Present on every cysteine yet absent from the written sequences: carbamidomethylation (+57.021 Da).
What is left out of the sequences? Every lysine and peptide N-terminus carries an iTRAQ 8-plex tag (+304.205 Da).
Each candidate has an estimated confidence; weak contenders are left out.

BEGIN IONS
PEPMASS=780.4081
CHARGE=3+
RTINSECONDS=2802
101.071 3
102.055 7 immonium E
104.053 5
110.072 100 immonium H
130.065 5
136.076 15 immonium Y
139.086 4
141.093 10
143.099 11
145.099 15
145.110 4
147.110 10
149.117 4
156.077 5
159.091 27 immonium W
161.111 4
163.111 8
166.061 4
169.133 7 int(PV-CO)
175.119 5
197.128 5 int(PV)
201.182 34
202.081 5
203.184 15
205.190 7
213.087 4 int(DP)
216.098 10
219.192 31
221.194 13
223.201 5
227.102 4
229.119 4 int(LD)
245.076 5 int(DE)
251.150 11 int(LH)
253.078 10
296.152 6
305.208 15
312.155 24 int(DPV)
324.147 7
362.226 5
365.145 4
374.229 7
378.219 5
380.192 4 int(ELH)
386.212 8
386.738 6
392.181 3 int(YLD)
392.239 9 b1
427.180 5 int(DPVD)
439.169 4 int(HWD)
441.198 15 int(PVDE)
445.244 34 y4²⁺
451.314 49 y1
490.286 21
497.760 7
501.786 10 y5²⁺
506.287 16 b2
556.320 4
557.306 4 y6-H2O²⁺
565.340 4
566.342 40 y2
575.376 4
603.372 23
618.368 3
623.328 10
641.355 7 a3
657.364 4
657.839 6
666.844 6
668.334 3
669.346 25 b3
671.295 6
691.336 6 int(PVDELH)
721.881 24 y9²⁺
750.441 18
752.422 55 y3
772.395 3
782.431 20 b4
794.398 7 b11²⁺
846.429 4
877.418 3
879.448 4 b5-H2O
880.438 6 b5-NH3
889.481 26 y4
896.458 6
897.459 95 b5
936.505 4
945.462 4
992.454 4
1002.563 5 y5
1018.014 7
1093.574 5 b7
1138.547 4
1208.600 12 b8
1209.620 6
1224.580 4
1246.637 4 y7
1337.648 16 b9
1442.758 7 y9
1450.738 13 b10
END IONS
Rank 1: SNYLDPVDELHWDK [firm]
Modified residues: only the fixed ones
Formula: C92[13C]14H159N25[15N]2O32
Calculated mass: 2338.2055 Da
Precursor mass error: -1.3 ppm
Explained intensity: 61%
Backbone bonds with an ion: 12 of 13
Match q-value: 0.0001
Protein: Hemocyanin (C7M84_018729, A0A3R7PEN2)
Species: Penaeus vannamei
Cleavage: one end was not made by the enzyme

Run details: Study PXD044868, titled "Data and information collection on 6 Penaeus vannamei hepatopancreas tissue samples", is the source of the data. The sample was sourced from Penaeus vannamei. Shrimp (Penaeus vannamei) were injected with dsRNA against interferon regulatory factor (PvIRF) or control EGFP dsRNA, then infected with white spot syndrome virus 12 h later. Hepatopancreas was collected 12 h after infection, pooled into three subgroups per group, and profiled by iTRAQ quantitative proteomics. The sample: material: hepatopancreas; treatment: white spot syndrome virus infection; time: 12 h post infection. Digestion protease: trypsin. Measured on Q Exactive HF.